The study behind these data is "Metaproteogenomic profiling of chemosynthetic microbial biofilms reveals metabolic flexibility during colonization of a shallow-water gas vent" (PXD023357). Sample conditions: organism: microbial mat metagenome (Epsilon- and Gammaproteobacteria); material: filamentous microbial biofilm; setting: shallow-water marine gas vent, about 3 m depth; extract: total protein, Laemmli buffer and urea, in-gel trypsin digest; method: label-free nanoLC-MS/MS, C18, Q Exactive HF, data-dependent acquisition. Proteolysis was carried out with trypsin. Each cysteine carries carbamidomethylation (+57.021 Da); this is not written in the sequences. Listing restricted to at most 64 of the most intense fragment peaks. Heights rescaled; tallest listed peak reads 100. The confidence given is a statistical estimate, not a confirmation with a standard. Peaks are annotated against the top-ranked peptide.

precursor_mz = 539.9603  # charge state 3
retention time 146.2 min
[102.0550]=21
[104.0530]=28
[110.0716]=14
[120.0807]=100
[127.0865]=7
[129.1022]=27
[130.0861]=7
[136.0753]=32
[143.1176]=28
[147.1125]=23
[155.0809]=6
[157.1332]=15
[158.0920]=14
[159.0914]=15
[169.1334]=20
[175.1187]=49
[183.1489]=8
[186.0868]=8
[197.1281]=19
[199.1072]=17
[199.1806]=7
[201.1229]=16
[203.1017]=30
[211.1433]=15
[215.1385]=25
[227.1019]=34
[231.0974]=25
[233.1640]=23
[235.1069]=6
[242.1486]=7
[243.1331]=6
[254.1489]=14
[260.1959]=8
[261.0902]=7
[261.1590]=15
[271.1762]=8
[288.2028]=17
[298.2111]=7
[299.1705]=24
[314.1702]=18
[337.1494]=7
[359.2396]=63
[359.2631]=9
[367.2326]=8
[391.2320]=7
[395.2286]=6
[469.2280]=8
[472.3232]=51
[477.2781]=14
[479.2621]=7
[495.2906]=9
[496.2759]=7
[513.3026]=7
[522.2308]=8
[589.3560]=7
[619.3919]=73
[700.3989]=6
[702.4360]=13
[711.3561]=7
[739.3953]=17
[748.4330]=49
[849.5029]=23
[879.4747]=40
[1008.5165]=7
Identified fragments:
y1 +R: 175.1187
y2 +I: 288.2028
y3 +A: 359.2396
y4 +I: 472.3232
y5 +F: 619.3919
y6 +E: 748.4330
y7 +M: 879.4747
y8 +E: 1008.5165
b2 +QG: 186.0868
b3 +I: 299.1705
b5 +IT: 513.3026
b7 +PE: 739.3953
b4-NH3: 395.2286
b5-H2O: 495.2906
b5-NH3: 496.2759
a2: 158.0920
a3: 271.1762
int. IT-H2O: 197.1281
int. TP: 199.1072
int. IT: 215.1385
int. PE: 227.1019
int. FI-CO: 233.1640
int. EM: 261.0902
int. FI: 261.1590
int. IAI: 298.2111
imm(E): 102.0550
imm(M): 104.0530
imm(F): 120.0807
Interpretation: QGIITPEMEFIAIR
Conf.: 0.50
Lower-ranked matches: QGIITPEMEFIALR (0.50)